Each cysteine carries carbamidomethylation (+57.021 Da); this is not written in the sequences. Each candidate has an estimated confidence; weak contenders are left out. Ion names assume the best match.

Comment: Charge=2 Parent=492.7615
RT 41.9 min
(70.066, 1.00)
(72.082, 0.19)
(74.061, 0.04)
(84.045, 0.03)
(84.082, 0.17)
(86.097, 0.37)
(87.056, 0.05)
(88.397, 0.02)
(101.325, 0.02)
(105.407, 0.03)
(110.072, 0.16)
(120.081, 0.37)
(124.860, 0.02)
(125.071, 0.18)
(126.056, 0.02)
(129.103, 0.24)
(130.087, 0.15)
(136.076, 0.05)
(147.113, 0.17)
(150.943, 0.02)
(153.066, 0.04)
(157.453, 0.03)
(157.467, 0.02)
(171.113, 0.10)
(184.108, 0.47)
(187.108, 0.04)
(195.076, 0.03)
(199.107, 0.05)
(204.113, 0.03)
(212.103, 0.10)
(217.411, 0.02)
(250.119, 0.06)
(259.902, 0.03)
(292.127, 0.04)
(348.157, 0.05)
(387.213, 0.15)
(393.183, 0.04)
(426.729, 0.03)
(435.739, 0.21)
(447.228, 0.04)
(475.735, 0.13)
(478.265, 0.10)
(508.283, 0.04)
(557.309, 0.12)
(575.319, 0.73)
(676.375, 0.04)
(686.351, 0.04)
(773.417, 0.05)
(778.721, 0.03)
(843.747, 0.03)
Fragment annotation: 70.066 is P immonium, 74.061 is T immonium, 84.082 is K-NH3 immonium, 87.056 is a1, 120.081 is F immonium, 129.103 is y1-H2O, 130.087 is y1-NH3, 147.113 is y1, 171.113 is internal PT-CO, 184.108 is a2, 195.076 is b2-NH3, 199.107 is internal PT, 212.103 is b2, 292.127 is b3-NH3, 387.213 is y7^2, 393.183 is b4-NH3, 426.729 is y8-H2O^2, 435.739 is y8^2, 478.265 is y4, 557.309 is y5-H2O, 575.319 is y5, 676.375 is y6, 773.417 is y7
ID: NPPTPPSFK
Posterior probability: 99%
Competing matches: none
Mods: none | Elemental formula: C46H69N11O13 | Theoretical neutral mass: 983.5076 Da | Cleavages seen: 6 of 8 | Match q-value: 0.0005 | From protein: DNA polymerase III subunit alpha (dnaE, P56157) | Residues: 294-302 | Taxon: Helicobacter pylori | Neutral mass: 983.508 Da

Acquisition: Recorded for this sample: organism: Helicobacter pylori. Proteolysis was carried out with trypsin.